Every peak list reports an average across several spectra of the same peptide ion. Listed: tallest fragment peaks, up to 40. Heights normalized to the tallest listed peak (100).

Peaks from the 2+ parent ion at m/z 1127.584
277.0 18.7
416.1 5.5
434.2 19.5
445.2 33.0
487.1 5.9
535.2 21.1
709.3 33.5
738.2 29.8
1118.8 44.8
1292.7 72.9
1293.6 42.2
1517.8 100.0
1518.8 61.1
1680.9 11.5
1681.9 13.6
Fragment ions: y4 434.2; y5 +T 535.2; y12 1292.7; y14 +PK 1517.8; y15 +Y 1680.9; b4 445.2; y4-18 416.1; a6 709.3; parent-18^2 1118.8; y12 M+1 1293.6; y14 M+1 1518.8; y15 M+1 1681.9
Sequence: PSLFEYPKPTTQQTTTSTVK (probable)
Modified residues: none | Monoisotopic mass: 2253.1529 Da | Share of listed intensity explained: 89% | Residues whose order the peaks leave open: P1-F4, P7-K8, P9-T15, S17-K20

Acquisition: The analysed material came from Zea mays. These are HCD spectra. Fragment masses are of low resolution, good to about 0.5 m/z.